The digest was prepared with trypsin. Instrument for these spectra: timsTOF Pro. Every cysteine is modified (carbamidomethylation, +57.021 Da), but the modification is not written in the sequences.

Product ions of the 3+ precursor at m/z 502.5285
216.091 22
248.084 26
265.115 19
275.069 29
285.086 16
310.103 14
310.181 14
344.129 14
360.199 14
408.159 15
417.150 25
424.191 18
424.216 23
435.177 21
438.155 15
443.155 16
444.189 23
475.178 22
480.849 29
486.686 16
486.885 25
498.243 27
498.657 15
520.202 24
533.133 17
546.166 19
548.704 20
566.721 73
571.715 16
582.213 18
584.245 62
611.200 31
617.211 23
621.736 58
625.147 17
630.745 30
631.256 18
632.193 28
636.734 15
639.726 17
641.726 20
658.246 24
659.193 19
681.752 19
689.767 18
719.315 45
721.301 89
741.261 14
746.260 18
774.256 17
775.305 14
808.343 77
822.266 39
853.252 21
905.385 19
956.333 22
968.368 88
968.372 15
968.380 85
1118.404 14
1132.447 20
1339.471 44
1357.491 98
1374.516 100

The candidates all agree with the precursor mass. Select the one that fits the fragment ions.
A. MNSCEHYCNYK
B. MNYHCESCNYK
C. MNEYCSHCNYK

MNEYCSHCNYK, choice C.

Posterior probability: 99%
Fragment annotation: y2 310.181 | y3 424.216 | y4 584.245 | y9-H2O++ 621.736 | y9++ 630.745 | y5 721.301 | y6 808.343 | y7 968.372 | y10-NH3 1357.491 | y10 1374.516